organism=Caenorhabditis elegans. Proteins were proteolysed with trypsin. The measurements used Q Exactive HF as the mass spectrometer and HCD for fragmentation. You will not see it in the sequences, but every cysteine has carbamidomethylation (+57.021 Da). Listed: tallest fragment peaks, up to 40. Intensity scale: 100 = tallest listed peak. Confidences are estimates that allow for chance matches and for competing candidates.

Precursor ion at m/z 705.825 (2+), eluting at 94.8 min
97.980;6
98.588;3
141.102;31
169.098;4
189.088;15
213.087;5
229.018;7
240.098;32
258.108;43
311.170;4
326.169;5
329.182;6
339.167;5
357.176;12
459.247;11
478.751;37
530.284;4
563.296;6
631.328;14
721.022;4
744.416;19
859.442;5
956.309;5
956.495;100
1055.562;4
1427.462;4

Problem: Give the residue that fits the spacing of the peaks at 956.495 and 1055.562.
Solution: Taking the difference yields 99.067, in agreement with valine (V), residue mass 99.068.

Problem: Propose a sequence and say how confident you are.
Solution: TSS(+79.97)VPDLTAHFR, 0.95

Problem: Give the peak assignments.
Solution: y3 459.247, y4 530.284, y5 631.328, y6 744.416, y7 859.442, y8 956.495, y8²⁺ 478.751, y9 1055.562, b2 189.088, b3-H3PO4 258.108, b4-H3PO4 357.176, internal-PD 213.087, internal-PDL 326.169

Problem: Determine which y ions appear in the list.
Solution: y3, y4, y5, y6, y7, y8 and y9.

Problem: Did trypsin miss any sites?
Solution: No site was missed.

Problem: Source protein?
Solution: Uncharacterized protein (CELE_R13H4.2, A5Z2W3), residues 34 to 45.

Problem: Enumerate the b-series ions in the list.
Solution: b2.